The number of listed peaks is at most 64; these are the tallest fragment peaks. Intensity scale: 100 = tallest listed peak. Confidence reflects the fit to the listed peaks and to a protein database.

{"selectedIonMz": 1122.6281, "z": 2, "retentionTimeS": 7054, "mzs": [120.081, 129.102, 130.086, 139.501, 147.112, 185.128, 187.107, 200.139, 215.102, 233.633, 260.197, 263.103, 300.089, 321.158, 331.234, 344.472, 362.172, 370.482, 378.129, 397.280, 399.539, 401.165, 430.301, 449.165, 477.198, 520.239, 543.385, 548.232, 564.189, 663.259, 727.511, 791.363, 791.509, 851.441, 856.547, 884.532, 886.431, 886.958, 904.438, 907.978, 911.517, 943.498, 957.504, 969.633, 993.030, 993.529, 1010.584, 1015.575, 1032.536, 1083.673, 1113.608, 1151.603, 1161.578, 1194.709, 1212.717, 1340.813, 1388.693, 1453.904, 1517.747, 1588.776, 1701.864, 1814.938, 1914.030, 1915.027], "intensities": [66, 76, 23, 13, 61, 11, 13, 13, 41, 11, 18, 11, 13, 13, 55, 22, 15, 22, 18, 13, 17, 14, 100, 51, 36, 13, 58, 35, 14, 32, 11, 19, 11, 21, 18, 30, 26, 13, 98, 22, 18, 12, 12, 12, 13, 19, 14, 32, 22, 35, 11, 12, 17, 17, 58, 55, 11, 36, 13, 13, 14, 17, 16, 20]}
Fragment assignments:
147.112  y1 +K
260.197  y2 +L
331.234  y3 +A
430.301  y4 +V
543.385  y5 +L
727.511  y7 +AL
856.547  y8 +E
969.633  y9 +L
1083.673  y10 +N
1212.717  y11 +E
1340.813  y12 +K
1453.904  y13 +L
791.509  y14²⁺ +K
884.532  y16²⁺ +AD
1015.575  y18²⁺ +FD
215.102  b2 +VD
362.172  b3 +F
477.198  b4 +D
548.232  b5 +A
663.259  b6 +D
791.363  b7 +K
904.438  b8 +L
1032.536  b9 +K
1161.578  b10 +E
1388.693  b12 +NL
1517.747  b13 +E
1588.776  b14 +A
1701.864  b15 +L
851.441  b15²⁺
1814.938  b16 +L
907.978  b16²⁺
1914.030  b17 +V
957.504  b17²⁺
993.030  b18²⁺ +A
129.102  y1-H2O
130.086  y1-NH3
1194.709  y11-H2O
886.431  b8-H2O
187.107  a2
520.239  a5
1113.608  parent-H2O²⁺
185.128  int. AL
263.103  int. DF
378.129  int. DFD
397.280  int. ALLV
449.165  int. DFDA
120.081  immonium F
993.529  b18²⁺ M+1
1915.027  b17 M+1
Best candidate: VDFDADKLKENLEALLVALK, probability 0.99
Molecular formula: C102H170N24O32; Monoisotopic mass: 2243.2413 Da; Bonds covered: 18 of 19; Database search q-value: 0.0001; Source protein: Large ribosomal subunit protein uL1 (rplA, P0A7L2); Protein positions: 178-197; Stretches of unproven order: V1-D2

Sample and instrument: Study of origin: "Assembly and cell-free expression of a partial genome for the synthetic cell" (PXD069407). Sample details: material: cell-free expression reaction (PURE system); time: 16 h at 37 °C; extract: tryptic digest. The peptides come from proteins digested with trypsin. The measurements were made on Q Exactive.